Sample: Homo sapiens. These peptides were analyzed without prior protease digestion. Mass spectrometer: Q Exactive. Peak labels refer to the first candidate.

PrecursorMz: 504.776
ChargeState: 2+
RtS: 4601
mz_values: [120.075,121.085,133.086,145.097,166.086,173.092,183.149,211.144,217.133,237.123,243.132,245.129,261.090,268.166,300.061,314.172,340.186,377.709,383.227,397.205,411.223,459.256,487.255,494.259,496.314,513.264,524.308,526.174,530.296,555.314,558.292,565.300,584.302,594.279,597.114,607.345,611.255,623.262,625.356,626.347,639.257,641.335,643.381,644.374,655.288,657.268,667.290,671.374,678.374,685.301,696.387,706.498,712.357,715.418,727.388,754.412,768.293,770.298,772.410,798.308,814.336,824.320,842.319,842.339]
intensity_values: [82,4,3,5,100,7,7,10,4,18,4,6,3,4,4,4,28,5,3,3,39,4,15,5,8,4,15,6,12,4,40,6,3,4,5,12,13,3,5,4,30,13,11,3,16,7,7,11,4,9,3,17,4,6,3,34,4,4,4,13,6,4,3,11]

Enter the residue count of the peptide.
9 amino acid residues.

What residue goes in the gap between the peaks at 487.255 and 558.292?
Gap: 71.037 | Match: alanine (A) | Residue mass: 71.037

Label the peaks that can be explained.
166.09 is y1, 558.29 is b5, 411.22 is int. PLEA, 754.41 is b7-H2O, 340.19 is int. PLE, 237.12 is y2, 524.31 is int. PLEAI, 487.26 is b4, 530.30 is a5, 671.37 is b6, 643.38 is a6, 245.13 is b2, 625.36 is int. PLEAIT, 217.13 is a2, 314.17 is int. LEA

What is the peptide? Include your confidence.
FPLEAITAF
How sure: very high